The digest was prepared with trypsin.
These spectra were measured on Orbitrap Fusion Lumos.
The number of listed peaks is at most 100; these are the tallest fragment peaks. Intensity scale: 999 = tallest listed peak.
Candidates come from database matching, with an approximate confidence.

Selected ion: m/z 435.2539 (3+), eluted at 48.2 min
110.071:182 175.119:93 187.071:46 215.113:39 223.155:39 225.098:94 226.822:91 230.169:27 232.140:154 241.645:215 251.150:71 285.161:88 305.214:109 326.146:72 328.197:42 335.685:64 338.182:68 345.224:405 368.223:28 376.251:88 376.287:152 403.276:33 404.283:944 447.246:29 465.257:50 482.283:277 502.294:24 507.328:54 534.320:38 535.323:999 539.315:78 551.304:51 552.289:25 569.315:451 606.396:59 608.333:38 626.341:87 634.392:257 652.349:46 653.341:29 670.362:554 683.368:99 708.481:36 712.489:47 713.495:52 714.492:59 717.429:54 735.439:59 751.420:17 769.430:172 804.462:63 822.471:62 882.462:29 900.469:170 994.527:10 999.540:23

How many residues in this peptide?
Peptide length = 9 residues.

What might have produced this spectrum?
(+304.21)-VMVTSHLGR
Match probability: 0.99
Alternatives: -

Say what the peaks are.
535.323: b2
404.283: b1
670.362: y6
569.315: y5
345.224: y3
482.283: y4
634.392: b3
241.645: y4++
110.071: H immonium
769.430: y7
900.469: y8
232.140: y2
376.287: a1
305.214: whole tag
225.098: internal SH
175.119: y1
285.161: y5++
326.146: internal TSH
251.150: internal HL
338.182: internal SHL
335.685: y6++
804.462: b5-H2O
822.471: b5
735.439: b4
606.396: a3
507.328: a2
717.429: b4-H2O
551.304: y5-H2O
465.257: y4-NH3
652.349: y6-H2O
328.197: y3-NH3
223.155: internal HL-CO
215.113: y2-NH3
653.341: y6-NH3
882.462: y8-H2O
552.289: y5-NH3
751.420: y7-H2O

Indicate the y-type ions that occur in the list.
y1, y2, y3, y4, y5, y6, y7 and y8.